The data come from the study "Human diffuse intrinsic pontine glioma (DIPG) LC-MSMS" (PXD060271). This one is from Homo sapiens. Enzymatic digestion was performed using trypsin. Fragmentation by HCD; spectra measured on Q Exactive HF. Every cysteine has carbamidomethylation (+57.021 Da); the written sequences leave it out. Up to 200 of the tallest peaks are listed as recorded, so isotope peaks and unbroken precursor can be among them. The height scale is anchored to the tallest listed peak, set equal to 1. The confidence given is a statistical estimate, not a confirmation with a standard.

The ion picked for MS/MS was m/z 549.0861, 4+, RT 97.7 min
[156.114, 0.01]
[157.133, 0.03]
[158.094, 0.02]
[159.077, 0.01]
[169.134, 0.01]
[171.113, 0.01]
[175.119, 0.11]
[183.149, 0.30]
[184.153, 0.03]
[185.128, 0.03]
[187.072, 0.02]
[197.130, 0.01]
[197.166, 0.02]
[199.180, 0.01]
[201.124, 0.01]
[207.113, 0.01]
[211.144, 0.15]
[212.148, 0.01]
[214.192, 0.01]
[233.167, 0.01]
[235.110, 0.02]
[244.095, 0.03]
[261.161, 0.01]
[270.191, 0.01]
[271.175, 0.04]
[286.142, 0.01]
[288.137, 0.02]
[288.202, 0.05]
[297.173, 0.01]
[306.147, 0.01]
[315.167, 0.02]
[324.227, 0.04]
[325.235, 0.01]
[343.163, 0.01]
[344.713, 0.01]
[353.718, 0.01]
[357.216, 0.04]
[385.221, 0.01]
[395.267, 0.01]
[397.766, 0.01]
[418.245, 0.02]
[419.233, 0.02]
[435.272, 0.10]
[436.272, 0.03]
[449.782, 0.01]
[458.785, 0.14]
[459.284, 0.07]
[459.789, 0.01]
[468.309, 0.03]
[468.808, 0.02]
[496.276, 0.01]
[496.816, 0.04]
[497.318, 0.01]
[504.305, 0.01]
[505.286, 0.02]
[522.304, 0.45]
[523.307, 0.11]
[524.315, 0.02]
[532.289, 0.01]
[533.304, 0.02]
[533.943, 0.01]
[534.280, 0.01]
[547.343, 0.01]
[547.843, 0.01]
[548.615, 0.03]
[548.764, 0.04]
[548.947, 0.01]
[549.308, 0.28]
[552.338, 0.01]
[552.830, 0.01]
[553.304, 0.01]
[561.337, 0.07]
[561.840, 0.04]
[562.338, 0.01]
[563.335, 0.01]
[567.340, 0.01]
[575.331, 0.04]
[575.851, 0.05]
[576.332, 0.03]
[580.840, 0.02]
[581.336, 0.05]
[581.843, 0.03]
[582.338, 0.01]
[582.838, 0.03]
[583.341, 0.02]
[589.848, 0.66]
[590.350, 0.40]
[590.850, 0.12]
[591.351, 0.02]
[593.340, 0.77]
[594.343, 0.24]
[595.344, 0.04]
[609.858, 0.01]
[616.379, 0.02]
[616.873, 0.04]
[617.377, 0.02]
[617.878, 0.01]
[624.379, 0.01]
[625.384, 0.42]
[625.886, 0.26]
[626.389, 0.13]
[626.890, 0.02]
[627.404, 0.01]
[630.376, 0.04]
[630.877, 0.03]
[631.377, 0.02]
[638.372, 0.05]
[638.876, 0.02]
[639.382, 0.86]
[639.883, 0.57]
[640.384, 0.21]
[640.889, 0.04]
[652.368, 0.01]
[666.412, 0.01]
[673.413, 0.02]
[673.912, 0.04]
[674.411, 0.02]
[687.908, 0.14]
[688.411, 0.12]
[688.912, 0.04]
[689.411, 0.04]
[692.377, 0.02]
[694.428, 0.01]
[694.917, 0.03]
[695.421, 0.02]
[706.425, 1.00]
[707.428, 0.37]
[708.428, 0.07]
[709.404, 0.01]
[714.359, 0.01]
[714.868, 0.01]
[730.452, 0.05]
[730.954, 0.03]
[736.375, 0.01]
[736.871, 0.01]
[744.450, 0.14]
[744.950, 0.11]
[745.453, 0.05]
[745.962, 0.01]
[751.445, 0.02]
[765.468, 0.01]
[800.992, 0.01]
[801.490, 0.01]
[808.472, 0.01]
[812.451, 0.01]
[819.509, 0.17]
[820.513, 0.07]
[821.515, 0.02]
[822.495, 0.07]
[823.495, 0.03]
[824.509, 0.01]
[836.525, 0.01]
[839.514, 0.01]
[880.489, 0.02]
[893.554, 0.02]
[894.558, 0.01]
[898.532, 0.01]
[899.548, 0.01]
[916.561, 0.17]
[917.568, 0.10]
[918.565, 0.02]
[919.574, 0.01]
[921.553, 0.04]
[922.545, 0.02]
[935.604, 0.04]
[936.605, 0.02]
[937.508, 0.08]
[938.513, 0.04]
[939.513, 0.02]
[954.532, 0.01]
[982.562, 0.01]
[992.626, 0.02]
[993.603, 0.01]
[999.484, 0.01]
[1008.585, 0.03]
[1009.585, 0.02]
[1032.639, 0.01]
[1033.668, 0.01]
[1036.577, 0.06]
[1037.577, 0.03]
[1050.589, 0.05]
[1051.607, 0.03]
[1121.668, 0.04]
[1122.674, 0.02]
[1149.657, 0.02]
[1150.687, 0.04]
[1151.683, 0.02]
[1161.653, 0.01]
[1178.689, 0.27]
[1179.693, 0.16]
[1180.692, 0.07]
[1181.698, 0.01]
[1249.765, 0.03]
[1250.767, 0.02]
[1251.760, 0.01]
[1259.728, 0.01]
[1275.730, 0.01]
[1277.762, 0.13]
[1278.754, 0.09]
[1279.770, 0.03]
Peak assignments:
int LA-28 157.133
y1-17 158.094
int AS 159.077
int PV-28 169.134
int LG 171.113
y1 175.119
int PI-28 183.149
int PI-28 M+1 184.153
int LA 185.128
int GE 187.072
int PV 197.130
int SF-28 207.113
int PI 211.144
int PI M+1 212.148
a2 214.192
int FL-28 233.167
int SF 235.110
int GEG 244.095
int FL 261.161
y2-18 270.191
y2-17 271.175
int EGV 286.142
int ASF-18 288.137
y2 288.202
y5^2+ 297.173
int ASF 306.147
int PIL 324.227
int GEGV 343.163
y6-18^2+ 344.713
y6^2+ 353.718
b3 357.216
int DLR 385.221
int PILA 395.267
y3-17 418.245
y3 435.272
y3 M+1 436.272
y8-18^2+ 449.782
y8^2+ 458.785
y8^2+ M+1 459.284
y8^2+ M+2 459.789
b8^2+ 468.309
b8^2+ M+1 468.808
int PVLGE 496.276
b9^2+ 496.816
b9^2+ M+1 497.318
y4 522.304
y4 M+1 523.307
y4 M+2 524.315
b10-17^2+ 552.830
b10^2+ 561.337
b10^2+ M+1 561.840
b10^2+ M+2 562.338
y5-18 575.331
b11-18^2+ 580.840
b11-17^2+ 581.336
b11-17^2+ M+1 581.843
b11^2+ 589.848
b11^2+ M+1 590.350
b11^2+ M+2 590.850
b11^2+ M+3 591.351
y5 593.340
y5 M+1 594.343
y5 M+2 595.344
b12-18^2+ 630.376
b12-18^2+ M+1 630.877
b12-18^2+ M+2 631.377
b12^2+ 639.382
b12^2+ M+1 639.883
b12^2+ M+2 640.384
b12^2+ M+3 640.889
b13^2+ 687.908
b13^2+ M+1 688.411
b13^2+ M+2 688.912
b13^2+ M+3 689.411
y6 706.425
y6 M+1 707.428
y6 M+2 708.428
b14^2+ 744.450
b14^2+ M+1 744.950
b14^2+ M+2 745.453
b15^2+ 800.992
b15^2+ M+1 801.490
y7 819.509
y7 M+1 820.513
y7 M+2 821.515
y8 916.561
y8 M+1 917.568
y8 M+2 918.565
y8 M+3 919.574
b8 935.604
b8 M+1 936.605
b9 992.626
b10 1121.668
b10 M+1 1122.674
a11 1150.687
a11 M+1 1151.683
b11-17 1161.653
b11 1178.689
b11 M+1 1179.693
b11 M+2 1180.692
b11 M+3 1181.698
a12 1249.765
a12 M+1 1250.767
a12 M+2 1251.760
b12 1277.762
Possible peptides:
  KIDLRPVLGEGVPILASFLR, 0.99
Precursor mass error: +4.9 ppm
Backbone bonds with an ion: 13 of 19
Protein: Cullin-associated NEDD8-dissociated protein 1 (CAND1, Q86VP6)
Residues: 641-660
Organism: Homo sapiens
Precursor neutral mass: 2192.315 Da
Specificity: one end was not made by the enzyme